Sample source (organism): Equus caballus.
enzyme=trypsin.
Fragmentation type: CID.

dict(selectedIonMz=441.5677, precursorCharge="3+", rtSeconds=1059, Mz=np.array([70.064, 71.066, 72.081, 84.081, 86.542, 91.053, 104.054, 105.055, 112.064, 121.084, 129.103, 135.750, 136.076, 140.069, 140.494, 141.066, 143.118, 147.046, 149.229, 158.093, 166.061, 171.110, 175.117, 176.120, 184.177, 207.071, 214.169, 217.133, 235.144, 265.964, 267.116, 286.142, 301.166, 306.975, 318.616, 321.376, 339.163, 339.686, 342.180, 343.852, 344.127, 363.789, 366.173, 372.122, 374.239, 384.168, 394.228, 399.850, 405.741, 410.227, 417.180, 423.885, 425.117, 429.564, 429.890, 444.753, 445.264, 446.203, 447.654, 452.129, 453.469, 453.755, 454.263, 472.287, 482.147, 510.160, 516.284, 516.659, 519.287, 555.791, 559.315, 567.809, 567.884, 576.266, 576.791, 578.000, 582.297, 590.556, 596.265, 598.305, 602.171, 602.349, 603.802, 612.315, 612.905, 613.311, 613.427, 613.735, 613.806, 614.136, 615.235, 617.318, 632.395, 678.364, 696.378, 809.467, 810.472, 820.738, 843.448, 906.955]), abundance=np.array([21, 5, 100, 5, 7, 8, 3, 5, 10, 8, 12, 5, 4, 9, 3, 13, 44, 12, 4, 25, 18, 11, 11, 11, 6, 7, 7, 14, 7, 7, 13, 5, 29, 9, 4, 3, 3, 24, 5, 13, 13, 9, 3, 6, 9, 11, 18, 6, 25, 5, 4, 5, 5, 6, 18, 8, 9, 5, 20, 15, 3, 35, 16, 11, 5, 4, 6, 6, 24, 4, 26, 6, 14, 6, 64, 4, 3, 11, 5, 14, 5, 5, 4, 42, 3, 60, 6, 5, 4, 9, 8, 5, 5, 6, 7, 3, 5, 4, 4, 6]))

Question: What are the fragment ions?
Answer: V immonium (72.08), y10++ (576.79), a2+ (143.12), y11++ (612.32), y8++ (453.76), y5+ (559.32), y1-NH3+ (158.09), y9++ (519.29), y6-H2O++ (339.69), P immonium (70.06), internal DMP (344.13), b2+ (171.11), y1+ (175.12), y4+ (472.29), y8-H2O++ (444.75), y6+ (696.38), y6-H2O+ (678.36), b3+ (286.14), b4+ (417.18), y11-NH3++ (603.80), y7+ (809.47), M immonium (104.05)

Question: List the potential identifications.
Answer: VADMPLHSPLSR (0.99)

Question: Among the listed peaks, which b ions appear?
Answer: b2, b3 and b4.

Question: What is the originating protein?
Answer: Sperm microtubule inner protein 10 (SPMIP10, A0A9L0TFL8), residues 123 to 134.

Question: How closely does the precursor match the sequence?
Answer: The theoretical m/z is 441.5677, which gives an error of 0.0 ppm.